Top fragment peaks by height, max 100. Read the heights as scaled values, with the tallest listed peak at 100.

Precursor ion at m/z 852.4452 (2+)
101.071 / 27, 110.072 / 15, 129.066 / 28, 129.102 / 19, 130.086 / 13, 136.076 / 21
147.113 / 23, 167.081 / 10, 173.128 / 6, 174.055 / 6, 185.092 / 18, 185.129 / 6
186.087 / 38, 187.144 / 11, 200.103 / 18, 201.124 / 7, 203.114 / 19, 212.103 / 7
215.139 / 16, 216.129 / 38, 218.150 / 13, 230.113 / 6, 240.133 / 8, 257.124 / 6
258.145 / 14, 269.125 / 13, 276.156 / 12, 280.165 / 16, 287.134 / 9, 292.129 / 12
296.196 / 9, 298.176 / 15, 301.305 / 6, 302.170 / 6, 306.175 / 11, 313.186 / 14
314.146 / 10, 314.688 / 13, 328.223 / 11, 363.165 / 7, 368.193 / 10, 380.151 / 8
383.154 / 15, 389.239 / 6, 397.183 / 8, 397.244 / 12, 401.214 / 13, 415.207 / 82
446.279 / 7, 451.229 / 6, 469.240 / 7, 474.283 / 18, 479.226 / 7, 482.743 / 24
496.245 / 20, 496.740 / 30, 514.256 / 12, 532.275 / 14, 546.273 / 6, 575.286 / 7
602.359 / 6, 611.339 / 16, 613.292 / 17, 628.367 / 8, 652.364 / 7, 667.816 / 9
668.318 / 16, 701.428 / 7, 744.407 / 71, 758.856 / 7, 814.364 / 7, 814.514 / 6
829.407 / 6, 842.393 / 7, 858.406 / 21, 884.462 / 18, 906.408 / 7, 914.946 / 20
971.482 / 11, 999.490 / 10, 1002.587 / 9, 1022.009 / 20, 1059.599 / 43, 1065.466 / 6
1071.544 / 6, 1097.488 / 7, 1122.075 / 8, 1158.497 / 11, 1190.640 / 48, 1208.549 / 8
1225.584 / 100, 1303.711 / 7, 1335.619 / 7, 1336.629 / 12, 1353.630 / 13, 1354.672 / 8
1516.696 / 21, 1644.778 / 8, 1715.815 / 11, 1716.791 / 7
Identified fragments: y1-H2O+ at 129.102 | y1-NH3+ at 130.086 | y1+ at 147.113 | y2-H2O+ at 258.145 | y2+ at 276.156 | internal-PSI-H2O at 280.165 | internal-PSI at 298.176 | b4-H2O+ at 383.154 | b5-H2O+ at 496.245 | b5+ at 514.256 | y5+ at 602.359 | y12++ at 652.364 | y6+ at 701.428 | y14++ at 744.407 | y7+ at 814.514 | y9+ at 1002.587 | y10+ at 1059.599 | y11+ at 1190.640 | y12+ at 1303.711 | b13-NH3+ at 1354.672
Matches:
#1 TDPSIMGGMIVRIGEK [99%]
PTMs: none
Molecular formula: C72H126N20O23S2
Theoretical neutral mass: 1702.8746 Da
Error: +0.7 ppm
Bonds covered: 10 of 15
From protein: ATP synthase peripheral stalk subunit OSCP, mitochondrial (Atp5po, Q9DB20)
Protein positions: 177-192
Protein's organism: Mus musculus
Measured neutral mass: 1702.876 Da
Residues the ladder does not order: T1-D2, P3-S4, G8-M9, R12-G14
Likely co-fragmented peptide: GAGQTVTIIAQYQPEDYARFEAK (3+), giving b2+ at 129.066 | b3+ at 186.087 | y2+ at 218.150 | b4+ at 314.146 | y7+ at 884.462 | y8+ at 999.490 | y10+ at 1225.584 | y12+ at 1516.696

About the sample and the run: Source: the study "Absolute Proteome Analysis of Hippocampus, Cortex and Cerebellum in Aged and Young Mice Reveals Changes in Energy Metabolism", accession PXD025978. The sample under study is from Mus musculus. Experimental condition: strain: C57BL/10J; extract: SDS lysate, MED FASP LysC and trypsin digest. Proteolytic enzyme: trypsin. The instrument in this experiment was Q Exactive HF; ions were fragmented by HCD.